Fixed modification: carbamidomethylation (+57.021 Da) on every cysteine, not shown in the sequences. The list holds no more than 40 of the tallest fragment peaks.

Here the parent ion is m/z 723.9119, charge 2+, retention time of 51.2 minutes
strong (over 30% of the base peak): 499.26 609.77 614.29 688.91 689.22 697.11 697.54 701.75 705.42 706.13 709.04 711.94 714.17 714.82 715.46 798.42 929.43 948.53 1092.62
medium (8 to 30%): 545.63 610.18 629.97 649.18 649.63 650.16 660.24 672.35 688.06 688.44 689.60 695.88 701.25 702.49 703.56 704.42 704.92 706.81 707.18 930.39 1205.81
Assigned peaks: y5 499.26, y6 614.29, prec-H2O 2+ 714.82, y8 798.42, y9 929.43, y9 13C 930.39, b8 948.53, y10 1092.62
Top candidate: KLLYMAIDGVAPR
P(correct): 99%
Other candidates: none close
Calculated monoisotopic mass: 1445.8065 Da; Bond coverage: 5 of 12; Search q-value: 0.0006; Neutral mass: 1445.809 Da; Order not shown by the fragments: K1-L3, A6-I7, G9-R13

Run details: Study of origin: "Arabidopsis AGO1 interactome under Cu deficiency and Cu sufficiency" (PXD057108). The origin of the sample is Arabidopsis thaliana. The proteins had been digested by trypsin. Spectra were acquired by CID fragmentation; the instrument was Orbitrap Fusion. Fragment m/z values are accurate only to about 0.5.